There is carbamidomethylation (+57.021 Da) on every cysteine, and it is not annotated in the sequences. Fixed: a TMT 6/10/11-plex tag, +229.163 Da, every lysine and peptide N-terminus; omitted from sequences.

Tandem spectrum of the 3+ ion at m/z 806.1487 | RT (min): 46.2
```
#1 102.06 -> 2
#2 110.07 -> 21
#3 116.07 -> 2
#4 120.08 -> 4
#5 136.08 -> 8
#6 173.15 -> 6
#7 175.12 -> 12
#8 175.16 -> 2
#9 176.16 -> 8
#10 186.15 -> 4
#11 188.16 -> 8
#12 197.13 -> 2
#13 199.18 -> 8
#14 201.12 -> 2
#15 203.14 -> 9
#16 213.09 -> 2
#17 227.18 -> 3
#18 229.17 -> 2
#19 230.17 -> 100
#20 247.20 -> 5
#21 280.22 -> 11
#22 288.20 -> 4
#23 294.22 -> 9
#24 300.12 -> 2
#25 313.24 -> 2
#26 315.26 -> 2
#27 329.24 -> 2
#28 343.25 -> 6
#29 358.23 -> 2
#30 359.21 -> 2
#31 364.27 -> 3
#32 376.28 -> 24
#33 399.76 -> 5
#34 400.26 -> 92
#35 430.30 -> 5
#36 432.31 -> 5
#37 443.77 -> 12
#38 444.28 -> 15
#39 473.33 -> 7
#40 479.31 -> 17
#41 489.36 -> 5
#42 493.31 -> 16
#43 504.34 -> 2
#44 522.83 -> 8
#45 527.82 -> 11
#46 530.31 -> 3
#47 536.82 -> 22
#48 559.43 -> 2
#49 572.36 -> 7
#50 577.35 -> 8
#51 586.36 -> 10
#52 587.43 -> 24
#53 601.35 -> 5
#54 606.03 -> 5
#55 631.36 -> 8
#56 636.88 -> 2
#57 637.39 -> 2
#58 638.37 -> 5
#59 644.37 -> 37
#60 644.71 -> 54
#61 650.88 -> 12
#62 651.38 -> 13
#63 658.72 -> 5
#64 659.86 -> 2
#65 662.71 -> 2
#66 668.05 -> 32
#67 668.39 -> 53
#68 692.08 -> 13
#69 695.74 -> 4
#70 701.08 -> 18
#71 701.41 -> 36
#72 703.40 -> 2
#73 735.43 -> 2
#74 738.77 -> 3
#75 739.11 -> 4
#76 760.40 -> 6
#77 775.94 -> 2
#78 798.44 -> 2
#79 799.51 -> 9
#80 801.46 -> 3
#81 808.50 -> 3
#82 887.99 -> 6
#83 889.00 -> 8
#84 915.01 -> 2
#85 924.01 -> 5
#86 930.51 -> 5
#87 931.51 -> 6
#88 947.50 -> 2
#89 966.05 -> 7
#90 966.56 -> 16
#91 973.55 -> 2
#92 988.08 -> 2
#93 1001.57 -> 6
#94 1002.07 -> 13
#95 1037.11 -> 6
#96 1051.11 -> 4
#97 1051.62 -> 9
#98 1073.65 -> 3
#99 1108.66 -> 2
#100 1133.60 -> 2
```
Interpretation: KPDSVSVETGKDAVILA
Certainty: 99%
Molecular formula: C99[13C]12H189N22[15N]3O33
Monoisotopic mass: 2415.4193 Da
Precursor error: +2.0 ppm
Matched intensity: 44%
Bond coverage: 13 of 16
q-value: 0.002
Taxon: Mus musculus
Specificity: one end was not made by the enzyme
Residues the ladder does not order: P2-D3, G10-K11, L16-A17
Peaks accounted for: {"203.14": "y2", "601.35": "y6", "587.43": "b1", "294.22": "b1^2", "799.51": "b3", "400.26": "b3^2", "443.77": "b4^2", "493.31": "b5^2", "536.82": "b6^2", "586.36": "b7^2", "650.88": "b8^2", "701.41": "b9^2", "966.05": "b12^2", "1001.57": "b13^2", "1051.11": "b14^2", "527.82": "b6-H2O^2", "577.35": "b7-H2O^2", "559.43": "a1", "300.12": "int(PDS)", "530.31": "int(GKD)", "631.36": "int(TGKD)", "102.06": "immonium E", "230.17": "intact tag", "651.38": "b8^2 13C", "1002.07": "b13^2 13C", "1051.62": "b14^2 13C"}

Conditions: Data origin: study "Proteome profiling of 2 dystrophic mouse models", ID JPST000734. Organism of origin: Mus musculus. Sample conditions: strain: C57BL/6 background; material: tibialis anterior muscle; health: mixed: healthy and Duchenne muscular dystrophy models; time: 16 weeks of age; multiplexed genotypes: wild type, mdx, mdx52 (3 mice each); fraction: IEF fraction 49. The digest was prepared with trypsin. Mass spectrometer Q Exactive, fragmentation HCD.